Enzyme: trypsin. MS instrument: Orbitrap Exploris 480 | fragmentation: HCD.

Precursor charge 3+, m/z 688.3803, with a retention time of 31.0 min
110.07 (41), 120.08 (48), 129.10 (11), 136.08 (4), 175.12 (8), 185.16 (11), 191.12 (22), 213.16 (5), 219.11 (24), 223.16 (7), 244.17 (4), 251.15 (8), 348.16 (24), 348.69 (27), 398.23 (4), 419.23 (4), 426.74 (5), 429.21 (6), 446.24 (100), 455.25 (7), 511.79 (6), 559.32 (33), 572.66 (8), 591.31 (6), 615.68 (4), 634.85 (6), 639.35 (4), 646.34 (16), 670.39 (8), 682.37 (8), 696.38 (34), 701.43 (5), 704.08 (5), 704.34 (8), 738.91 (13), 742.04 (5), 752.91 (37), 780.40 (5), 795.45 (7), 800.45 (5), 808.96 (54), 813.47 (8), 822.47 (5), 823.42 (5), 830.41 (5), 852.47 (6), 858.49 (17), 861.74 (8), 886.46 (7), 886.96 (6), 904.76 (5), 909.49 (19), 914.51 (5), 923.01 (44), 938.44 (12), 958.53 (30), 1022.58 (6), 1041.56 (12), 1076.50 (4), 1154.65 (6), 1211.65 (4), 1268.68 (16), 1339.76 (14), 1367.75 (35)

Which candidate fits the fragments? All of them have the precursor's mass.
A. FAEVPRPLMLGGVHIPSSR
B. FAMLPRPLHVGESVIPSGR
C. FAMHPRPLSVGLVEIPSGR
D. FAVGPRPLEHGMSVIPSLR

A, peptide FAEVPRPLMLGGVHIPSSR.

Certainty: 99%
Peak labels: imm H (110.07), imm F (120.08), y1 (175.12), a2 (191.12), b2 (219.11), internal-HI-CO (223.16), internal-HI (251.15), b3 (348.16), y6²⁺ (348.69), y7²⁺ (398.23), y8²⁺ (426.74), y4 (446.24), y9²⁺ (455.25), y10²⁺ (511.79), y5 (559.32), y16³⁺ (572.66), y17³⁺ (615.68), b12²⁺ (634.85), y18³⁺ (639.35), y13²⁺ (682.37), y6 (696.38), b14²⁺ (752.91), b7-NH3 (780.40), y7 (795.45), b15-H2O²⁺ (800.45), y15²⁺ (808.96), y8 (852.47), y16²⁺ (858.49), y9 (909.49), y17-NH3²⁺ (914.51), y17²⁺ (923.01), y18²⁺ (958.53), y10 (1022.58), b9 (1041.56), b10 (1154.65), b11 (1211.65), b12 (1268.68), a13 (1339.76), b13 (1367.75)